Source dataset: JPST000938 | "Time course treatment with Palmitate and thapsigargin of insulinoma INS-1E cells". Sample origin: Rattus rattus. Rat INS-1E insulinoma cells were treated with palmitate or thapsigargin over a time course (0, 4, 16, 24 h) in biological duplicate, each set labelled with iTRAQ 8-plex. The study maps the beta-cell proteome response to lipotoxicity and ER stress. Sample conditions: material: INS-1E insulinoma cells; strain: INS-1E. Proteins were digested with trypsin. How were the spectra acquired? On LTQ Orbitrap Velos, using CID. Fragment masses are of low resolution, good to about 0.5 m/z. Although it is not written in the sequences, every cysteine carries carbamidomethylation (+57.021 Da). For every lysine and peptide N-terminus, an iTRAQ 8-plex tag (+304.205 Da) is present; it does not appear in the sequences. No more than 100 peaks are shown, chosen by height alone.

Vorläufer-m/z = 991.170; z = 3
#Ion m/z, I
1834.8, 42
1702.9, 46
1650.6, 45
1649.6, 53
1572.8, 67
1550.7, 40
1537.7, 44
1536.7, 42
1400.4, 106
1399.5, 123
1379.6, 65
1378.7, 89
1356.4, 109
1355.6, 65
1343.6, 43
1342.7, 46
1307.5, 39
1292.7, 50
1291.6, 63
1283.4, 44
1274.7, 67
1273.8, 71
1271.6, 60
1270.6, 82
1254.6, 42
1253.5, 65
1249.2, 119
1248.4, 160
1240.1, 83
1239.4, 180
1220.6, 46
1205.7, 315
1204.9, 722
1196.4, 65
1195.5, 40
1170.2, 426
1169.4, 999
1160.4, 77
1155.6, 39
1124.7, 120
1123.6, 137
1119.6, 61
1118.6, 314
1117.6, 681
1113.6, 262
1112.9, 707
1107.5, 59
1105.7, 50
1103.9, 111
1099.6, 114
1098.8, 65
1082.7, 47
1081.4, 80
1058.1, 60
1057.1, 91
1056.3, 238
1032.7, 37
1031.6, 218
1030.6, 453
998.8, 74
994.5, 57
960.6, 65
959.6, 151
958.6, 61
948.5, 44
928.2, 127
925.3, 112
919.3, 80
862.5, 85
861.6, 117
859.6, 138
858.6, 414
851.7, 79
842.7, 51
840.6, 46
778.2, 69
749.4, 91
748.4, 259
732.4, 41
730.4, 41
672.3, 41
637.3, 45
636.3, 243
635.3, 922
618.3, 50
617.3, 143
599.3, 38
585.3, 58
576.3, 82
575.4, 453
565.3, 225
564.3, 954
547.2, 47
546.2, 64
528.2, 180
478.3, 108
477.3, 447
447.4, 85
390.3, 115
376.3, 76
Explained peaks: 376.3 = b1 | 390.3 = y3 | 447.4 = b2 | 477.3 = y4 | 478.3 = y4 isotope | 546.2 = y5-H2O | 564.3 = y5 | 565.3 = y5 isotope | 575.4 = b3 | 576.3 = b3 isotope | 617.3 = y6-H2O | 635.3 = y6 | 636.3 = y6 isotope | 730.4 = y7-H2O | 748.4 = y7 | 749.4 = y7 isotope | 840.6 = b6-H2O | 851.7 = b14²⁺ | 858.6 = b6 | 859.6 = b6 isotope | 861.6 = y8 | 925.3 = b15²⁺ | 928.2 = y16²⁺ | 958.6 = y9-H2O | 959.6 = b7 | 960.6 = b7 isotope | 1030.6 = b8 | 1031.6 = b8 isotope | 1056.3 = b17²⁺ | 1099.6 = b9-H2O | 1112.9 = b18²⁺ | 1117.6 = b9 | 1118.6 = b9 isotope | 1123.6 = y10 | 1124.7 = y10 isotope | 1169.4 = b19²⁺ | 1204.9 = b20²⁺ | 1239.4 = b21-H2O²⁺ | 1248.4 = b21²⁺ | 1270.6 = y11 | 1271.6 = y11 isotope | 1291.6 = b22²⁺ | 1342.7 = b11 | 1343.6 = b11 isotope | 1399.5 = b24²⁺ or y12 | 1572.8 = b13
Matches: {"AAQPSVTASPQTEEFFDLIASSQSR": "near certain"}
Modified residues: only the fixed ones | Calculated monoisotopic mass: 2970.4877 Da | Share of listed intensity explained: 73% | Cleavages seen: 17 of 24 | From protein: G-protein-signaling modulator 1 (Gpsm1, Q9R080) | Protein positions: 535-559